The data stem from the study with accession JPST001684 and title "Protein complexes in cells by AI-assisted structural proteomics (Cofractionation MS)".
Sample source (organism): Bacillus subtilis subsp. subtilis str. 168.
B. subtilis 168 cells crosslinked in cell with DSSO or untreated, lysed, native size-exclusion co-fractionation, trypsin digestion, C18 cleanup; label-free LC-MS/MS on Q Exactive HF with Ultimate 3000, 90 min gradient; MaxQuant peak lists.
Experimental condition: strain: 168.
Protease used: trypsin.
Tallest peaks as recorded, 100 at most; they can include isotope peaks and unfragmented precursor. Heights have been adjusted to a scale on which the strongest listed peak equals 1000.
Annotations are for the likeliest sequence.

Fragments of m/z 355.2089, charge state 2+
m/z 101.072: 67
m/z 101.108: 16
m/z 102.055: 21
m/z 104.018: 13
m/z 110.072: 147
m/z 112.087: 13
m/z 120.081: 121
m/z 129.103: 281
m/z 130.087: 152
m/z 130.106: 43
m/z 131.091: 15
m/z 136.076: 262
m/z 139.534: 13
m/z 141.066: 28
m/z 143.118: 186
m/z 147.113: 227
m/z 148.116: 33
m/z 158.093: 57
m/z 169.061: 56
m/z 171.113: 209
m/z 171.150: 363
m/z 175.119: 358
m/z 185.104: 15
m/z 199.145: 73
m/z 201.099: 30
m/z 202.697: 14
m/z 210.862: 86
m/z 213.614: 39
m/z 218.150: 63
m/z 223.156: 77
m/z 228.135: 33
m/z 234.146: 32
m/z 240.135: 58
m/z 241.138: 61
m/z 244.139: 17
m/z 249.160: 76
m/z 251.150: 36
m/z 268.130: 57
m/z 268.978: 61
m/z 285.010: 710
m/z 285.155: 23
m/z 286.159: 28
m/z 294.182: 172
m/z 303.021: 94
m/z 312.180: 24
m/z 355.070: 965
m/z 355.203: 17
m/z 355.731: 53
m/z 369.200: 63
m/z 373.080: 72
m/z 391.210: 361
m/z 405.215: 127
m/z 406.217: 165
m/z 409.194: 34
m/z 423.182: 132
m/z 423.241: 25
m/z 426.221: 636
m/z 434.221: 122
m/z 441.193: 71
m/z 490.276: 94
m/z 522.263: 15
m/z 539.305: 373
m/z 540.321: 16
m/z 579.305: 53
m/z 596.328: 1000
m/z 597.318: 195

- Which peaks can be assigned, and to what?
  110.072 -> H immonium, 112.087 -> R-NH3 immonium, 143.118 -> a2, 158.093 -> y1-NH3, 171.113 -> b2, 175.119 -> y1, 213.614 -> y4^2, 228.135 -> int. GLG, 285.155 -> int. GLGG, 312.180 -> y2, 369.200 -> y3, 409.194 -> y4-NH3, 426.221 -> y4, 539.305 -> y5, 579.305 -> y6-NH3, 596.328 -> y6

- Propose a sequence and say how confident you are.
  IGLGGHR
Probability correct: 99%
Also possible: -

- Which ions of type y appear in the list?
  y1, y2, y3, y4, y5 and y6.

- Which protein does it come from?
  Phosphoserine aminotransferase (serC, P80862), residues 320 to 326.